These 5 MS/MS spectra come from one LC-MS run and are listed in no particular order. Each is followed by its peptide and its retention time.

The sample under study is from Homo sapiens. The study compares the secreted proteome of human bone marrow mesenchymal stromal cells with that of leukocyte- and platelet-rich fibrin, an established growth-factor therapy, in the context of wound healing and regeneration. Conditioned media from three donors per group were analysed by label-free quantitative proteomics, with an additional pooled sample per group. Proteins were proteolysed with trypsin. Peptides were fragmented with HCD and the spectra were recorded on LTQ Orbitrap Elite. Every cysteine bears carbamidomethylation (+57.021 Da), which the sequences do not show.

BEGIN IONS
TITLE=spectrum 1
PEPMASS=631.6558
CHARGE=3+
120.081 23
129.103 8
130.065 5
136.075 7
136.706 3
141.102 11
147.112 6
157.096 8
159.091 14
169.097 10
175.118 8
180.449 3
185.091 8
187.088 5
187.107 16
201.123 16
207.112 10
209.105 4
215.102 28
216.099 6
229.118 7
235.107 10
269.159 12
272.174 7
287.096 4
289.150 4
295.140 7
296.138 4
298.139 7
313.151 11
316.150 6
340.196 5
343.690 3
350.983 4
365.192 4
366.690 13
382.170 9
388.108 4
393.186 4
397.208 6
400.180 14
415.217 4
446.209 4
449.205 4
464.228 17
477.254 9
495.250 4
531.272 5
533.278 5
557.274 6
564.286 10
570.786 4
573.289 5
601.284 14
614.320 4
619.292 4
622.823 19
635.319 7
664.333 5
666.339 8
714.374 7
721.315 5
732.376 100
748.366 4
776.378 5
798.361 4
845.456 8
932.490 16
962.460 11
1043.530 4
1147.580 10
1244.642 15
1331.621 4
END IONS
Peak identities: 269.159 [y2]; 340.196 [y3]; 477.254 [y4]; 564.286 [y5]; 635.319 [y6]; 732.376 [y7]; 366.690 [y7^2]; 845.456 [y8]; 932.490 [y9]; 1147.580 [y11]; 1244.642 [y12]; 622.823 [y12^2]; 666.339 [y13^2]; 215.102 [b2]; 415.217 [b4]; 1043.530 [y10-17]; 397.208 [b4-18]; 187.107 [a2]; 141.102 [int(PA-28)]; 157.096 [int(SP-28)]; 169.097 [int(PA)]; 185.091 [int(SP)]; 201.123 [int(LS)]; 207.112 [int(SF-28)]; 229.118 [int(DL)]; 235.107 [int(SF)]; 295.140 [int(PSQ-18)]; 298.139 [int(DLS-18)]; 313.151 [int(PSQ)]; 316.150 [int(DLS)]; 393.186 [int(PASH)]; 400.180 [int(SPSQ)]; 601.284 [int(PASHAH)]; 120.081 [immonium F]
Peptide candidates:
  VDLSFSPSQSLPASHAHL: 99%
RT (min): 85.3

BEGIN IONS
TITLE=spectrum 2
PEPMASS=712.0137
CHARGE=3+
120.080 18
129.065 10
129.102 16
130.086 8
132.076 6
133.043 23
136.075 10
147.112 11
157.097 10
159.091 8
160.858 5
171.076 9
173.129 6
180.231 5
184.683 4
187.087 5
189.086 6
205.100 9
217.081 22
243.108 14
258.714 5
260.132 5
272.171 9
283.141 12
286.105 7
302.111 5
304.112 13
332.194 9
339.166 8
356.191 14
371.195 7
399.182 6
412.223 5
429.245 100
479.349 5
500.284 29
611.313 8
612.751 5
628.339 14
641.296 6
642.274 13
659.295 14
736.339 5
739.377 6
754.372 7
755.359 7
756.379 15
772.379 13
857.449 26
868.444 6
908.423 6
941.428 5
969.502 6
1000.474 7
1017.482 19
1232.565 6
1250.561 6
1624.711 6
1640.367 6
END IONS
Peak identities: 147.112 [y1]; 332.194 [y3]; 429.245 [y4]; 500.284 [y5]; 628.339 [y6]; 857.449 [y8]; 1017.482 [y9]; 217.081 [b2]; 304.112 [b3]; 659.295 [b6]; 772.379 [b7]; 129.102 [y1-18]; 130.086 [y1-17]; 412.223 [y4-17]; 611.313 [y6-17]; 739.377 [y7-17]; 286.105 [b3-18]; 399.182 [b4-18]; 641.296 [b6-18]; 642.274 [b6-17]; 754.372 [b7-18]; 755.359 [b7-17]; 868.444 [b8-17]; 969.502 [b9-17]; 189.086 [a2]; 243.108 [int(NQ)]; 283.141 [int(PGQ)]; 356.191 [int(INQ)]; 133.043 [immonium C(cam)]
Peptide candidates:
  TDSINQLITMCTQQAPGQK: 99%
RT (min): 93.1

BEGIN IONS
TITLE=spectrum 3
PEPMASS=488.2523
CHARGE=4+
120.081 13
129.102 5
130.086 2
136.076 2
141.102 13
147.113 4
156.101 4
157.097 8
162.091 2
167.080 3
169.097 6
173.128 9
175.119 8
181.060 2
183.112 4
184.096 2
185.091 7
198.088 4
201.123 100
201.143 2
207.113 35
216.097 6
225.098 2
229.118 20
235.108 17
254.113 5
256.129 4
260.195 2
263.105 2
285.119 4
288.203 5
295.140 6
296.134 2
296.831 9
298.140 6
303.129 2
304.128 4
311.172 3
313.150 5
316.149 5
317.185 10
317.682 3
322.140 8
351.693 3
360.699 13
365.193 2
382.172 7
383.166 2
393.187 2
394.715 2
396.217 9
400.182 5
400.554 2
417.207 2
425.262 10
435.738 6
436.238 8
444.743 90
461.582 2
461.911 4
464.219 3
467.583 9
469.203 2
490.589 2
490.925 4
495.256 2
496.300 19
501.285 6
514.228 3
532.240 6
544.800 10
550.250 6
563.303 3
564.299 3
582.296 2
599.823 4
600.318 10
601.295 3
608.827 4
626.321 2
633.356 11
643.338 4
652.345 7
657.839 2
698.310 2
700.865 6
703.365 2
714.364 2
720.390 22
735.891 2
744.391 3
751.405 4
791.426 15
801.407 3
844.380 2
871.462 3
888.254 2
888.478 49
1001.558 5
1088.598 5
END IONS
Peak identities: 175.119 [y1]; 288.203 [y2]; 425.262 [y3]; 496.300 [y4]; 633.356 [y5]; 317.185 [y5^2]; 720.390 [y6]; 360.699 [y6^2]; 791.426 [y7]; 396.217 [y7^2]; 888.478 [y8]; 444.743 [y8^2]; 296.831 [y8^3]; 1001.558 [y9]; 501.285 [y9^2]; 1088.598 [y10]; 544.800 [y10^2]; 608.827 [y11^2]; 652.345 [y12^2]; 467.583 [y13^3]; 744.391 [y14^2]; 229.118 [b2]; 316.149 [b3]; 550.250 [b5]; 703.365 [y6-17]; 351.693 [y6-18^2]; 435.738 [y8-18^2]; 599.823 [y11-18^2]; 600.318 [y11-17^2]; 643.338 [y12-18^2]; 298.140 [b3-18]; 532.240 [b5-18]; 844.380 [b8-18]; 201.123 [a2]; 141.102 [int(PA-28)]; 157.097 [int(SP-28)]; 167.080 [int(SP-18)]; 169.097 [int(PA)]; 185.091 [int(SP)]; 198.088 [int(SQ-18)]; 207.113 [int(SF-28)]; 216.097 [int(SQ)]; 225.098 [int(SH)]; 235.108 [int(SF)]; 256.129 [int(PAS)]; 285.119 [int(SQS-18)]; 295.140 [int(PSQ-18)]; 296.134 [int(ASH)]; 303.129 [int(SQS)]; 304.128 [int(SFS-18)]; 313.150 [int(PSQ)]; 322.140 [int(SFS)]; 393.187 [int(PASH)]; 400.182 [int(SPSQ)]; 120.081 [immonium F]
Peptide candidates:
  DLSFSPSQSLPASHAHLR: 99%
RT (min): 57.8

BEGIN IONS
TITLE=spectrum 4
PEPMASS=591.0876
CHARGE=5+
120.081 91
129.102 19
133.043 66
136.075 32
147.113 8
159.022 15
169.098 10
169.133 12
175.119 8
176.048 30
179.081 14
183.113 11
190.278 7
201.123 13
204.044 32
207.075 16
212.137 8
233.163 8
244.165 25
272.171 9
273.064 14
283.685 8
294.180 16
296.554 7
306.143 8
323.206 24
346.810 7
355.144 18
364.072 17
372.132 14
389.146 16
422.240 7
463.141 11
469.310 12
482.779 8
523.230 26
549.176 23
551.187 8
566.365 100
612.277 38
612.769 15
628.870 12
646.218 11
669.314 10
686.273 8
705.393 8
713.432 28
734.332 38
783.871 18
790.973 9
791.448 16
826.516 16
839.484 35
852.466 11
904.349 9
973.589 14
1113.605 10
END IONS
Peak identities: 147.113 [y1]; 244.165 [y2]; 469.310 [y4]; 566.365 [y5]; 283.685 [y5^2]; 713.432 [y6]; 826.516 [y7]; 973.589 [y8]; 628.870 [y11^2]; 790.973 [y15^2]; 839.484 [y16^2]; 204.044 [b1]; 364.072 [b2]; 463.141 [b3]; 129.102 [y1-18]; 176.048 [a1]; 169.098 [int(PA)]; 294.180 [int(PPV)]; 323.206 [int(PPK)]; 355.144 [int(CPP)]; 389.146 [int(CVE)]; 422.240 [int(PPVAG)]; 523.230 [int(PPCPA)]; 549.176 [int(CVEC)]; 120.081 [immonium F]; 133.043 [immonium C(cam)]
Peptide candidates:
  (+43.01)-CCVECPPCPAPPVAGPSVFLFPPKPK: 90%
RT (min): 133.2

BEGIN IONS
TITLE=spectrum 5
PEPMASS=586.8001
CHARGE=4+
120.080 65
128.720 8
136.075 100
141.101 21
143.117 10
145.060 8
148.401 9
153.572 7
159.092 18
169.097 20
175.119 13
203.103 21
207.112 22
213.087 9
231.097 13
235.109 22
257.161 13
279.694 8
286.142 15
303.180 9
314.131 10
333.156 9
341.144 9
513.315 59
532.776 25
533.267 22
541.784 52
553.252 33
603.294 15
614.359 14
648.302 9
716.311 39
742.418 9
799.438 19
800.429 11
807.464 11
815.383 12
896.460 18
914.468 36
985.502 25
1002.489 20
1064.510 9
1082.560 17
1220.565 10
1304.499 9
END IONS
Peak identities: 175.119 [y1]; 303.180 [y2]; 513.315 [y4]; 257.161 [y4^2]; 614.359 [y5]; 742.418 [y6]; 799.438 [y7]; 914.468 [y8]; 985.502 [y9]; 1082.560 [y10]; 541.784 [y10^2]; 231.097 [b2]; 603.294 [b6]; 896.460 [y8-18]; 532.776 [y10-18^2]; 533.267 [y10-17^2]; 213.087 [b2-18]; 314.131 [b3-18]; 203.103 [a2]; 141.101 [int(PA-28)]; 169.097 [int(PA)]; 286.142 [int(VDA)]; 333.156 [int(GFQ)]; 341.144 [int(PAN(+0.98)G)]; 120.080 [immonium F]
Peptide candidates:
  TETITGFQVDAVPAN(+0.98)GQTPIQR: 98%
RT (min): 98.2